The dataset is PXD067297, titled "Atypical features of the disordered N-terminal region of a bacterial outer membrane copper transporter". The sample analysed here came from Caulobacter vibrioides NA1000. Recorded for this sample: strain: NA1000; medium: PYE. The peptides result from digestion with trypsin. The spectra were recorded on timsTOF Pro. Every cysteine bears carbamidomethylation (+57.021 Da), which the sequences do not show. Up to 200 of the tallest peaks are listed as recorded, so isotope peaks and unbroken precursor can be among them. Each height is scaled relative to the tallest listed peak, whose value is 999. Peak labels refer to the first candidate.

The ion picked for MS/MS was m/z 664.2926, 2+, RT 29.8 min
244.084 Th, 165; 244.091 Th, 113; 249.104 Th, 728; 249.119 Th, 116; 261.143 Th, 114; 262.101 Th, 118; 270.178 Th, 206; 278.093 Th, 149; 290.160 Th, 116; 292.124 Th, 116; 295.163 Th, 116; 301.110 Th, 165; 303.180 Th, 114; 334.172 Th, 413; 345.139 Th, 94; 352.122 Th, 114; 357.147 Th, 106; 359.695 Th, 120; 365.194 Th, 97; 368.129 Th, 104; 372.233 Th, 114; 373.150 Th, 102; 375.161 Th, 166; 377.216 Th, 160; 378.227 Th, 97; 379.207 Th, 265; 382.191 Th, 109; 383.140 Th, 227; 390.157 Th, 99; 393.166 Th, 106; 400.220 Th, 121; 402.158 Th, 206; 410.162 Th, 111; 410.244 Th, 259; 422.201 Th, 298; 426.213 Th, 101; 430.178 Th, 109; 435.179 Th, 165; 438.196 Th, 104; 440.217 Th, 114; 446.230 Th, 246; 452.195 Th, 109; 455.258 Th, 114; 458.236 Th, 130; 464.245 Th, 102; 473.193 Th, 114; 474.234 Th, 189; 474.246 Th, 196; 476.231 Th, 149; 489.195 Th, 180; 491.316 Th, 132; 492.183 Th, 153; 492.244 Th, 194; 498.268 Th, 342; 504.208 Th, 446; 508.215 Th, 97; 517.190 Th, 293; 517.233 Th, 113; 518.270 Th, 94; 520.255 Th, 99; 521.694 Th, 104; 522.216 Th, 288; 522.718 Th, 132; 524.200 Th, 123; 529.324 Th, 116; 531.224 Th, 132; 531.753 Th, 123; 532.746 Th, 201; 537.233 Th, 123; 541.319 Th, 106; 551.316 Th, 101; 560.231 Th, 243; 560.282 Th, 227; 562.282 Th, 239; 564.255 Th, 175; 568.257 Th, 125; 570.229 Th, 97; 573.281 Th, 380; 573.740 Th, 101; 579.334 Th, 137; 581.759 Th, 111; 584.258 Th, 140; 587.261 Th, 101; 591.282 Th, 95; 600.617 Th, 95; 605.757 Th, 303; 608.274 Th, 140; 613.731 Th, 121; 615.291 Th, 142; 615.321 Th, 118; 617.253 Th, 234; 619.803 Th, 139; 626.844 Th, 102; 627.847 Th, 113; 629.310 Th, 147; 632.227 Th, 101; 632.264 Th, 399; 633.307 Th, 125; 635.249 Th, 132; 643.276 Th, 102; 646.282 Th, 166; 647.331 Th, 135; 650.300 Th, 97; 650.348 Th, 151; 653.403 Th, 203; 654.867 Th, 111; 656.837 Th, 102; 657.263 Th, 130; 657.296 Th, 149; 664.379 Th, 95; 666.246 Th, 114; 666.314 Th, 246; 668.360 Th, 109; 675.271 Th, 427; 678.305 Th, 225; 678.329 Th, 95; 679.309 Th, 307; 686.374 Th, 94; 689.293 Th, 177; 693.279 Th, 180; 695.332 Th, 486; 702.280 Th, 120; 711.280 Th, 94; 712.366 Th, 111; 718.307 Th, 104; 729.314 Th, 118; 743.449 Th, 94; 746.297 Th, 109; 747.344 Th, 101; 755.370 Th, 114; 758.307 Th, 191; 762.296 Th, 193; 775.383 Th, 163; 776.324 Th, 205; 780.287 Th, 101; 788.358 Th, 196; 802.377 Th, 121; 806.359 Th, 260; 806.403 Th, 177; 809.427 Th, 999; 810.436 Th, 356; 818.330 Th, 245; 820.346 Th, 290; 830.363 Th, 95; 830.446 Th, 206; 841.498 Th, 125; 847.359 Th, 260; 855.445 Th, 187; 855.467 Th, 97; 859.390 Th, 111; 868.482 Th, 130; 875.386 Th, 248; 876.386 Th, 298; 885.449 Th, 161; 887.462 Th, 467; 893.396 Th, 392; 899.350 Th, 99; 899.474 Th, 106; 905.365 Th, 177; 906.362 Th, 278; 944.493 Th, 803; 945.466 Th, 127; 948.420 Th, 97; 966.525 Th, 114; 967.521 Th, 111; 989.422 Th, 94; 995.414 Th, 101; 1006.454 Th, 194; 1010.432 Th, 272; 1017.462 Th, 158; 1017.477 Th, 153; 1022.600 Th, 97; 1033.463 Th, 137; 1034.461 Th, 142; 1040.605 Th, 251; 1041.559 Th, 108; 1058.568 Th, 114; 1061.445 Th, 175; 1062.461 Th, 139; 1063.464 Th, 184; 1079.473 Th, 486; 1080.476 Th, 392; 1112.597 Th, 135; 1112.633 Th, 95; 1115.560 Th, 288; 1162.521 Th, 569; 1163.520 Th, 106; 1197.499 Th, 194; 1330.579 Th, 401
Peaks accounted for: 249.10 (y2), 435.18 (y3), 522.22 (y4), 334.17 (b3), 492.24 (b5), 678.31 (b7), 806.36 (b8), 893.40 (b9), 1079.47 (b10), 504.21 (y4-H2O), 632.26 (y5-H2O), 818.33 (y7-H2O), 905.37 (y8-H2O), 906.36 (y8-NH3), 474.23 (b5-H2O), 788.36 (b8-H2O), 875.39 (b9-H2O), 876.39 (b9-NH3), 1061.45 (b10-H2O), 1062.46 (b10-NH3), 1162.52 (b11-H2O), 464.25 (a5), 345.14 (ASAD internal), 375.16 (SWT internal), 402.16 (SADQ internal), 1063.46 (b10-NH3 M+1), 1080.48 (b10 M+1), 1163.52 (b11-H2O M+1)
Best match: IGYASADQSWTE, near certain
Precursor error: -1.6 ppm; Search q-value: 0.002; Protein: TonB-dependent outer membrane channel HutA (hutA, A0A0H3CA06); Peptide ends: one end was not made by the enzyme; Order not fixed by the main ion series: I1-Y3, A4-S5, A6-D7, T11-E12